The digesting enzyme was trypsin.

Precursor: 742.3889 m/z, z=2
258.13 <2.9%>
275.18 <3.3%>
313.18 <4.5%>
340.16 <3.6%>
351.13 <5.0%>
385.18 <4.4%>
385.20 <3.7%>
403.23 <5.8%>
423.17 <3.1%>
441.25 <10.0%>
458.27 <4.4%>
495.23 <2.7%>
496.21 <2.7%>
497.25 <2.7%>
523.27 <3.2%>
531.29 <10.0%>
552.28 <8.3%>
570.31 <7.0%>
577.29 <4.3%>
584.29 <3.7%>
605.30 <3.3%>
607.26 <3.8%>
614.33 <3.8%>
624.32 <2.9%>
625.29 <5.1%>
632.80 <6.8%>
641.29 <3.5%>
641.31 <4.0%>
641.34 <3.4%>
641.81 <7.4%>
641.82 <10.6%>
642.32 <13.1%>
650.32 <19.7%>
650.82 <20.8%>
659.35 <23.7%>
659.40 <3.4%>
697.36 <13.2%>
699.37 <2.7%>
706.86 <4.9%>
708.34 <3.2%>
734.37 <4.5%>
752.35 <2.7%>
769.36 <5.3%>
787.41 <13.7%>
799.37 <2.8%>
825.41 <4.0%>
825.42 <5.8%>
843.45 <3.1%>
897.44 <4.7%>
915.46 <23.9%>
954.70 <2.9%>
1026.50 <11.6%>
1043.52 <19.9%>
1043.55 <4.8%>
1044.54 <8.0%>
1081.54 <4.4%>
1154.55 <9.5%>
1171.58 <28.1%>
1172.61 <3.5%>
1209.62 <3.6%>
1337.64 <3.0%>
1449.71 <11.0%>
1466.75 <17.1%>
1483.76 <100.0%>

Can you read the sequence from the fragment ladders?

The 2+ precursor ion, m/z 742.3889, has neutral mass 1482.763 Da.

y ions in order from the C-terminus, measured from water plus a proton (19.018):
y? 403.23: +384.21 = a gap (residues unknown)
y? 531.29: +128.06 = Q
y? 659.35: +128.06 = Q
y? 787.41: +128.06 = Q
y? 915.46: +128.05 = Q
y? 1043.52: +128.06 = Q
y? 1171.58: +128.06 = Q
Delta (MH+ - last y): 312.19 = a mass that would fit R + R

Series: b; read from: N-terminus; start: a proton (1.007):
b? 313.18: +312.17 = a gap (residues unknown)
b? 441.25: +128.07 = Q
b? 697.36: +256.11 = a mass that would fit Q + Q
b? 825.42: +128.06 = Q
b? 1081.54: +256.12 = a mass that would fit Q + Q
b? 1337.64: +256.10 = a mass that would fit Q + Q
How far from the last b ion to MH+ minus water? 128.12 = K

So far the sequence reads <312.17>QQQQQQ<256.10>K, with masses in place of the unread parts.

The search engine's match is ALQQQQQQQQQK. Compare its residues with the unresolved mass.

The gap of 312.17 is ALQ, calculated 312.180.
The gap of 256.10 is QQ, calculated 256.117.
Total: 1482.754 Da calculated, 1482.763 Da from the precursor.

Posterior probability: 99%
Peak annotations: 313.18 (b3); 385.18 (int. QQQ); 403.23 (y3); 441.25 (b4); 531.29 (y4); 552.28 (b5-NH3); 641.81 (y10-NH3²⁺); 642.32 (y5-NH3); 650.32 (y10²⁺); 650.82 (y10²⁺+i); 659.35 (y5); 697.36 (b6); 706.86 (y11²⁺); 787.41 (y6); 825.42 (b7); 915.46 (y7); 1026.50 (y8-NH3); 1043.52 (y8); 1081.54 (b9); 1154.55 (y9-NH3); 1171.58 (y9); 1337.64 (b11); 1483.76 (precursor)